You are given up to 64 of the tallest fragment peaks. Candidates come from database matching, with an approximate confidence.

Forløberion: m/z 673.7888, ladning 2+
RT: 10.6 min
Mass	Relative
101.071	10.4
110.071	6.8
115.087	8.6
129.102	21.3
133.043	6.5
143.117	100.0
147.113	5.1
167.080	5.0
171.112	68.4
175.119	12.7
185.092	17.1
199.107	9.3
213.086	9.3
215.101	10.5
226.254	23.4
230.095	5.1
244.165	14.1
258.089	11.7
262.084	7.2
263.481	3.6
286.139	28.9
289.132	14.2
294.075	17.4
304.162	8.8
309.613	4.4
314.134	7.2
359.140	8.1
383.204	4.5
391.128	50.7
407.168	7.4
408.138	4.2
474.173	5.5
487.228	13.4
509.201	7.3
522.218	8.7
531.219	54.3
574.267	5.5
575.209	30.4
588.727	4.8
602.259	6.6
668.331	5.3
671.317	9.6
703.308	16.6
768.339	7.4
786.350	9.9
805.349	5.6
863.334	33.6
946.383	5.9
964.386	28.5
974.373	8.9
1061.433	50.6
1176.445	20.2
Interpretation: AVDPTC(+57.02)KPSPC(+57.02)D
Probability correct: 99%
Runners-up: none found
Chemical formula: C54H87N15O21S2
Monoisotopic mass: 1345.5642 Da
Mass error: -0.9 ppm
Intensity explained: 77%
Backbone bonds with an ion: 8 of 11
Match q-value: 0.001
Neutral mass: 1345.563 Da
Order taken from the database: A1-V2, P8-S9, C11-D12
Fragment assignments: 143.117 is a2, 171.112 is b2, 531.219 is y9^2, 391.128 is y3, 1061.433 is y9, 863.334 is y7, 575.209 is y5, 286.139 is b3, 964.386 is y8, 1176.445 is y10, 294.075 is y2, 185.092 is PS internal, 703.308 is y6, 289.132 is C(+57.02)K internal, 487.228 is PTC(+57.02)K internal, 258.089 is PC(+57.02) internal, 215.101 is VD internal, 671.317 is PTC(+57.02)KPS internal, 199.107 is PT internal, 213.086 is DP internal, 522.218 is y9-H2O^2, 359.140 is PTC(+57.02) internal, 314.134 is DPT internal, 262.084 is TC(+57.02) internal, 133.043 is immonium C(cam), 946.383 is y8-H2O, 230.095 is PC(+57.02)-CO internal, 167.080 is PS-H2O internal, 588.727 is y10^2

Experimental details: The sample was digested using trypsin. Measured on Orbitrap Exploris 480.